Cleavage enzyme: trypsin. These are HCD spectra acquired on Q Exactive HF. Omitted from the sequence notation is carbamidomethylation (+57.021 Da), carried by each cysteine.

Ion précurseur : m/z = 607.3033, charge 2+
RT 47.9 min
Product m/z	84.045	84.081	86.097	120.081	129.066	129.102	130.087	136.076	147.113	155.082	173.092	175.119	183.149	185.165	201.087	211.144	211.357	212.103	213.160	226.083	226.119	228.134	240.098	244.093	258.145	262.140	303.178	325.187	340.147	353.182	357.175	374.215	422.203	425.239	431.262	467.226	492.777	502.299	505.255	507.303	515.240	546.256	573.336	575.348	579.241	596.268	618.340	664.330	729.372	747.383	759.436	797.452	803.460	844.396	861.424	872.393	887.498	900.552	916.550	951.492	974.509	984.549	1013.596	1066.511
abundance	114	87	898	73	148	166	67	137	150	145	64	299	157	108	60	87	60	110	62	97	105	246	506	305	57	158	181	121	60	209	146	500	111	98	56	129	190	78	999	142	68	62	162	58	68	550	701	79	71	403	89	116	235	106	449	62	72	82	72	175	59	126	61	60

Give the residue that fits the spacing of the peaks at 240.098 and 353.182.
Observed difference: 113.084. Matching residue: leucine or isoleucine (L/I). Residue mass: 113.084.

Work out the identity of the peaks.
175.119 → y1
303.178 → y2
374.215 → y3
505.255 → y4
618.340 → y5
747.383 → y6
861.424 → y7
974.509 → y8
240.098 → b2
353.182 → b3
467.226 → b4
596.268 → b5
729.372 → y6-H2O
844.396 → y7-NH3
579.241 → b5-NH3
84.045 → a1
212.103 → a2
325.187 → a3
226.083 → int NE-H2O
228.134 → int LN
244.093 → int NE
357.175 → int LNE
86.097 → imm L/I

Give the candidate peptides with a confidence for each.
(pyro)-QQLNEIMAQR (confident)
Looks chimeric with: ETYVALGVPGASVAAGVQK/3 at m/z 606.33, with y1 147.113, y4 431.262, y5 502.299, y6 573.336, y8 759.436, y10 887.498, y11 984.549